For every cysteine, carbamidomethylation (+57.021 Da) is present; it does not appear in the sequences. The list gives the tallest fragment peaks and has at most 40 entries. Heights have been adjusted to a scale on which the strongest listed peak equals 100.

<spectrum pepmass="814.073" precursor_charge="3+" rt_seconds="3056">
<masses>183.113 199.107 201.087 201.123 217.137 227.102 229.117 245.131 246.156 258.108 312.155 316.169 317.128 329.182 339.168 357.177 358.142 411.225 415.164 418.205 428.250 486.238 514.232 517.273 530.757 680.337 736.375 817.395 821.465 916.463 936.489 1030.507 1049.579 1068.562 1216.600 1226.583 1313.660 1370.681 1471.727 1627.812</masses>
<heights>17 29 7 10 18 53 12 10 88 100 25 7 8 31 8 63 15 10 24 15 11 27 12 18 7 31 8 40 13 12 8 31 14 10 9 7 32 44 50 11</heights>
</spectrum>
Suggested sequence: GAEVVPEMGVTGPSVNVHYVGDAR (prob. 99%)
Monoisotopic mass: 2439.1853 Da
Explained intensity: 81%
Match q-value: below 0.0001
Species: Leishmania mexicana
Ions assigned: y2 (246.156); y4 (418.205); y5 (517.273); y6 (680.337); y7 (817.395); y8 (916.463); y9 (1030.507); y11 (1216.600); y12 (1313.660); y13 (1370.681); y14 (1471.727); y16 (1627.812); b3 (258.108); b4 (357.177); b4-H2O (339.168); a4 (329.182); internal VT-H2O (183.113); internal PE-CO (199.107); internal AE (201.087); internal VT (201.123); internal PE (227.102); internal EV (229.117); internal PEM (358.142); internal PEMG (415.164); internal PEMGV (514.232)

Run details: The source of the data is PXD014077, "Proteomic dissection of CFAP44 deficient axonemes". organism=Leishmania mexicana MHOM/GT/2001/U1103. Conditions of this sample: strain: MHOM/GT/2001/U1103 Cas9 T7; material: flagellar skeletons (axonemes) of promastigotes; genotype: parental (Cas9 T7); extract: detergent- and salt-insoluble flagellar skeleton fraction. The enzyme used for digestion was trypsin. Acquisition details: instrument Q Exactive, fragmentation HCD.